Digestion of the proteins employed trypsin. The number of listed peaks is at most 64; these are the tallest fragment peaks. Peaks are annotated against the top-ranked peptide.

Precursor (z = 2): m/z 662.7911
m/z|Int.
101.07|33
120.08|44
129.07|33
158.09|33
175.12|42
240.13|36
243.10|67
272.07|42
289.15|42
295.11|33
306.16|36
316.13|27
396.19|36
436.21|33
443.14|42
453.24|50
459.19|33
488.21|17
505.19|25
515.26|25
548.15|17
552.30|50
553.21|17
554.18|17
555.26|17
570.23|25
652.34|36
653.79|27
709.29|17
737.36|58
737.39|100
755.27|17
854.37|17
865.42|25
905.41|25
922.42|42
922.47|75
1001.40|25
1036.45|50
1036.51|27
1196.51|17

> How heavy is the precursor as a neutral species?
Using (m/z − 1.00728) × 2, the mass is 1323.568 Da.

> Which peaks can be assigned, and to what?
mz,ion
175.12,y1 +R
306.16,y2 +M
453.24,y3 +F
552.30,y4 +V
737.39,y6 +GQ
865.42,y7 +Q
922.47,y8 +G
1036.51,y9 +N
1196.51,y10 +C(+57.02)
158.09,y1-NH3
436.21,y3-NH3
905.41,y8-NH3
272.07,b2-NH3
443.14,b4-NH3
854.37,b8-H2O
653.79,prec-H2O 2+
120.08,F immonium

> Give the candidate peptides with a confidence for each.
QC(+57.02)NGQGQVFMR, firm, 99%

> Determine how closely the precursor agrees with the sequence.
The computed m/z is 662.7979; the error is therefore -10.2 ppm.

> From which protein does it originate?
Chaperone protein DnaJ (dnaJ, O25890, Helicobacter pylori), residues 161 to 171.